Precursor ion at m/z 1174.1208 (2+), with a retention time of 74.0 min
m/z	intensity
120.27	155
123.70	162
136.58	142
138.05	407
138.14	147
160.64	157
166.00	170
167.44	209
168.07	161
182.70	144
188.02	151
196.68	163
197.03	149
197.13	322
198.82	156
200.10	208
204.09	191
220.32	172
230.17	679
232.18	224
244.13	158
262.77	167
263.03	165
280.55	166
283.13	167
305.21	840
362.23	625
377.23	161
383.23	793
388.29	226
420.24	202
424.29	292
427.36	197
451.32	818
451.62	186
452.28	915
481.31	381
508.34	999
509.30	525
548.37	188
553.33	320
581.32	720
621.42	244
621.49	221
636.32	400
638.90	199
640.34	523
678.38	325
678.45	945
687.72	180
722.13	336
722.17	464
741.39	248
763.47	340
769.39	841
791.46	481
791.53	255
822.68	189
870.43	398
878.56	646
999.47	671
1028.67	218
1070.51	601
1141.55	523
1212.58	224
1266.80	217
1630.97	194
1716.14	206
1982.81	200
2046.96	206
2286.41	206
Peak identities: y1 = 451.32 | y2 = 508.34 | y3 = 621.42 | y4 = 678.45 | y5 = 791.53 | y6 = 878.56 | b1 = 362.23 | b2 = 509.30 | b3 = 640.34 | b4 = 769.39 | b5 = 870.43 | b6 = 999.47 | b7 = 1070.51 | b8 = 1141.55 | b9 = 1212.58 | a2 = 481.31 | a4 = 741.39 | cleaved tag = 305.21
Leading candidate: (+304.21)-GFMETEAAAQESLGLGK(+304.21) - 99%
Molecular formula: C90[13C]14H169N21[15N]4O33S
Calculated mass: 2346.2386 Da
Mass error: -4.9 ppm
Backbone bonds with an ion: 15 of 16
Species: Rattus norvegicus
Observed mass: 2346.227 Da

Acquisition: Organism: Rattus norvegicus. Sample conditions: material: whole brain. Protease: trypsin. MS2 spectra: HCD, acquired on Orbitrap Fusion.